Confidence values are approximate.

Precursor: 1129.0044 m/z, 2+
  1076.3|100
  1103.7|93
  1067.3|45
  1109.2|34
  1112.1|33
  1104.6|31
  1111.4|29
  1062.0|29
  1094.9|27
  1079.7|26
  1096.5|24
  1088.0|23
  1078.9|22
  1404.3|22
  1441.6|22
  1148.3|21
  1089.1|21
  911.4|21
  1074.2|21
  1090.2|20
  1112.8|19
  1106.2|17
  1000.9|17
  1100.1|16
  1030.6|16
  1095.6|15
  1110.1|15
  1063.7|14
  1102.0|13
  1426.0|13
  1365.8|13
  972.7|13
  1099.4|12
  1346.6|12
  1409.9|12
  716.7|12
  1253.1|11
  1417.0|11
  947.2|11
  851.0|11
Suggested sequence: VGPAISLSADPTS[Phospho]PTS[Phospho]PAATAVS, about even
Assignments: b10 at 911.4, b12 at 1109.2, b12 13C at 1110.1, y11 at 1148.3, y13 at 1346.6

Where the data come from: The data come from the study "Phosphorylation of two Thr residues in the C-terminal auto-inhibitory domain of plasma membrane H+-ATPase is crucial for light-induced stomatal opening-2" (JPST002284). Species sampled: Arabidopsis thaliana. Phosphoproteome analysis of Arabidopsis guard cell protoplasts from wild type and phot1-5 phot2-1 mutant, kept under red light with or without a blue light pulse. The aim is to find which H+-ATPase sites are phosphorylated in response to blue light in a phototropin-dependent way. The sample: material: guard cell protoplasts; extract: phosphopeptide enrichment (HAMMOC titania). Cleavage enzyme: trypsin. Spectrometer: LTQ Orbitrap. The fragment scans are low resolution (about ±0.5 m/z).